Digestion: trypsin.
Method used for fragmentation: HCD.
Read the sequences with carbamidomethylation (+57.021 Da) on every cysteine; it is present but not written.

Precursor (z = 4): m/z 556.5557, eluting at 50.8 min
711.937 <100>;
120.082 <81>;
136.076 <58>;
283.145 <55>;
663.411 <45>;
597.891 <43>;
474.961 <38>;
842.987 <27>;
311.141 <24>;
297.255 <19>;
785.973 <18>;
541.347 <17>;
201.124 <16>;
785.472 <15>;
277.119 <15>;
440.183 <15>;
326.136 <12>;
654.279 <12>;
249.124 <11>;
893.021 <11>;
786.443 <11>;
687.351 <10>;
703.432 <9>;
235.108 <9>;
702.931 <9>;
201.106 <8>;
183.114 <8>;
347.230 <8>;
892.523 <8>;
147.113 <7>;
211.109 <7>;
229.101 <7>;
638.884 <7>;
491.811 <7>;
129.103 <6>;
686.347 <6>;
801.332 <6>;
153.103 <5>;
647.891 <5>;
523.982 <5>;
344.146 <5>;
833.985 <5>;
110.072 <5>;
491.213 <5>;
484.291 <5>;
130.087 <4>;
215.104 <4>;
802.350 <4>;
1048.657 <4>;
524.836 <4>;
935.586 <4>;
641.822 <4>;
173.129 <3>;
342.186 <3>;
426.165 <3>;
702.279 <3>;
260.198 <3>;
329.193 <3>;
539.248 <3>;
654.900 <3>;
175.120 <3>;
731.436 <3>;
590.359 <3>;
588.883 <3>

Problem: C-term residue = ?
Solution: Lysine, i.e. K.

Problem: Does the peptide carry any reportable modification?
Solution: No, none.

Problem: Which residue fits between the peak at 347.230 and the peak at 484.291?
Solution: Between the peaks lies a gap of 137.061, matching histidine (H), for which the residue mass is 137.059.

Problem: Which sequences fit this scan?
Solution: YFEVDFPMIVTRKLHSIK
Conf.: very strong

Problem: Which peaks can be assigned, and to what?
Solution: immonium H = 110.072, immonium F = 120.082, y1-H2O = 129.103, y1-NH3 = 130.087, immonium Y = 136.076, y1 = 147.113, internal VT-CO = 173.129, internal VT-H2O = 183.114, internal PM-CO = 201.106, internal VT = 201.124, internal VD = 215.104, internal PM = 229.101, internal FE-CO = 249.124, y2 = 260.198, internal FE = 277.119, a2 = 283.145, b2 = 311.141, internal EVD-H2O = 326.136, internal PMI = 342.186, internal EVD = 344.146, y3 = 347.230, b3 = 440.183, y12+++ = 474.961, y4 = 484.291, internal FEVD = 491.213, y8++ = 491.811, y13+++ = 523.982, b4 = 539.248, y9++ = 541.347, y10-H2O++ = 588.883, y10++ = 597.891, b5 = 654.279, y11-NH3++ = 654.900, y11++ = 663.411, y12-H2O++ = 702.931, y12-H2O++ iso1 = 703.432, y12++ = 711.937, y13++ = 785.472, y13++ iso1 = 785.973, y14-H2O++ = 833.985, y14++ = 842.987, y15++ = 892.523, y15++ iso1 = 893.021

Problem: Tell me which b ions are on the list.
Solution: b2, b3, b4 and b5.

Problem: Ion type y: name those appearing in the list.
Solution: y1, y2, y3, y4, y8, y9, y10, y11, y12, y13, y14 and y15.

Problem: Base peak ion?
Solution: m/z 711.937 is y12++: the last 12 residues (PMIVTRKLHSIK), charge 2+.